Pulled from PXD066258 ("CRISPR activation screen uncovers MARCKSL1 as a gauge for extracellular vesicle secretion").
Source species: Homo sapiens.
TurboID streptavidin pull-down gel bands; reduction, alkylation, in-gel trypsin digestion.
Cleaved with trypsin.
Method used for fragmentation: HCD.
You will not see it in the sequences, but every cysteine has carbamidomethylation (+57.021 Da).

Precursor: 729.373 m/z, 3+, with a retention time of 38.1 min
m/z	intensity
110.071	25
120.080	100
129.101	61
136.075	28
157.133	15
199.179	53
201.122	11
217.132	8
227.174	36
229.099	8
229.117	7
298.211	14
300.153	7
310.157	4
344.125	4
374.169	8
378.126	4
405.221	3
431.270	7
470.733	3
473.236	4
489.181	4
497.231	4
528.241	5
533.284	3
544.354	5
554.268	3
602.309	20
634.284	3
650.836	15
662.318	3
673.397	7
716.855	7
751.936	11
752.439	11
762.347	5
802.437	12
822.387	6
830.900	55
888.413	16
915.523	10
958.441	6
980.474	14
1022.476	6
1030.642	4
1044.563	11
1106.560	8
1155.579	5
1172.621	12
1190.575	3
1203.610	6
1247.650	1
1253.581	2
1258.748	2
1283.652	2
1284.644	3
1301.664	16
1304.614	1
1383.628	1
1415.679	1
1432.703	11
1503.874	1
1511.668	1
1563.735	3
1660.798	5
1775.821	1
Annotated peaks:
129.101 y1-H2O
199.179 a2
201.122 LD-CO internal
227.174 b2
229.099 PM internal
229.117 LD internal
298.211 b3
300.153 ALD internal
344.125 DPM internal
431.270 y3
489.181 PMME internal
544.354 y4
673.397 y5
716.855 y11++
802.437 y6
822.387 y13-NH3++
830.900 y13++
888.413 y14++
915.523 y7
980.474 y16++
1044.563 y8
1172.621 y9
1253.581 b11-H2O
1283.652 y10-H2O
1284.644 y10-NH3
1301.664 y10
1415.679 y11-NH3
1432.703 y11
1563.735 y12
1660.798 y13
1775.821 y14
Possible sequences: {"LLALDPMMEQEIEEIRQK": "confident, 99%"}
Modifications: none
Share of listed intensity explained: 55%
Protein: Serine/threonine-protein kinase 4 (STK4, Q13043)
Position in protein: 448-465